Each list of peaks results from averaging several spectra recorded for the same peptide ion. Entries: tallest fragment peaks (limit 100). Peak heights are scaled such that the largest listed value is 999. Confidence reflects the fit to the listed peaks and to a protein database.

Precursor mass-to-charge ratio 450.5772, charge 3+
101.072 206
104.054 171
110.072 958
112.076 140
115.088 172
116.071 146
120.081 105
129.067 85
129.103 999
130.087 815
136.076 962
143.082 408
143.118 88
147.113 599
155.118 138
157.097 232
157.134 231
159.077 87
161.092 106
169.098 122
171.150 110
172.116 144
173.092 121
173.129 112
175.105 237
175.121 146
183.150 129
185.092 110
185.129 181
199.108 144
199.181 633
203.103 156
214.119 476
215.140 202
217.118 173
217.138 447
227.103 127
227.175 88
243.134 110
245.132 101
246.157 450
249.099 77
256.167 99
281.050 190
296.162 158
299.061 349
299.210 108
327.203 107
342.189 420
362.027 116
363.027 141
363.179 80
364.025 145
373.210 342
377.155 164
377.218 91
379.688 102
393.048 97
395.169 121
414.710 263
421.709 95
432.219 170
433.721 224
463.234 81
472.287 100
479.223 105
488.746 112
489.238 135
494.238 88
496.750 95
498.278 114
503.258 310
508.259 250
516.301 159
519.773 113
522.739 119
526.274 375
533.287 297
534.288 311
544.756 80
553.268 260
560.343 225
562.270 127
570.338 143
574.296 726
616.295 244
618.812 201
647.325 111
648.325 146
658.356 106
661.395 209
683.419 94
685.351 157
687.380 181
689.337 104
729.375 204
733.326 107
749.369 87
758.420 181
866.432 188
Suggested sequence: RNAPSYTAQTLK
ID confidence: 99%
Molecular formula: C58H96N18O19 | Cleavages seen: 5 of 11 | From protein: Nicotinate-nucleotide adenylyltransferase (nadD, P0A752) | Location: 79-90 | Organism: Escherichia coli | Order not fixed by the main ion series: R1-A3, P4-S5, A8-L11
Annotated peaks: imm Q at 101.07, y1-H2O at 129.10, y1-NH3 at 130.09, y1 at 147.11, b3 at 342.19, a5 at 498.28, b5-H2O at 508.26, b5 at 526.27, y5 at 560.34, y6 at 661.40, b6 at 689.34

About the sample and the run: The biological material was derived from Escherichia coli. Spectra were acquired by HCD fragmentation.